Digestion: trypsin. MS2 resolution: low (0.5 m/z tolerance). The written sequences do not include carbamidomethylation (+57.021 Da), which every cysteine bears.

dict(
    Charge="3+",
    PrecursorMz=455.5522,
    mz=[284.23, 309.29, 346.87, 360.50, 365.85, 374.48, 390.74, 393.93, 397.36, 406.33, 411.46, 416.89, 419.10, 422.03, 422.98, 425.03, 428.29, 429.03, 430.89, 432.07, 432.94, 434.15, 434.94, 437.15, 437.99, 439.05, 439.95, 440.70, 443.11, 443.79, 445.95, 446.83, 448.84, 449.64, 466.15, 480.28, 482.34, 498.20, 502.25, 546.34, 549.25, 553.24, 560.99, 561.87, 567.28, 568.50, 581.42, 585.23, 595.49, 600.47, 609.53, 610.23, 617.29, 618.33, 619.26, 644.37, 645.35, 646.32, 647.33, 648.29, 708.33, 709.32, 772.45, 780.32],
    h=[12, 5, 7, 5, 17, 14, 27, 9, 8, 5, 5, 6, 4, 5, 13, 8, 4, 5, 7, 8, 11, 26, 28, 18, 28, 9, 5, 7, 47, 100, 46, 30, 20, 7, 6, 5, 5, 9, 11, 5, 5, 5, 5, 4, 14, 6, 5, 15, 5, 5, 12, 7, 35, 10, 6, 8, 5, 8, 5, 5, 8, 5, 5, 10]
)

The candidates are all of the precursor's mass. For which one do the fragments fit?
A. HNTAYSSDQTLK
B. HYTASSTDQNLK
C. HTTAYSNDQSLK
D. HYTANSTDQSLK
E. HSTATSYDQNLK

Answer: E

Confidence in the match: 0.99
Peak labels: [(502.25, "y4"), (617.29, "y5"), (780.32, "y6"), (390.74, "y6++"), (434.15, "y7++"), (498.20, "b5"), (585.23, "b6"), (432.07, "b8++"), (553.24, "b10++"), (284.23, "b6-H2O++"), (365.85, "b7-H2O++"), (618.33, "y5 isotope")]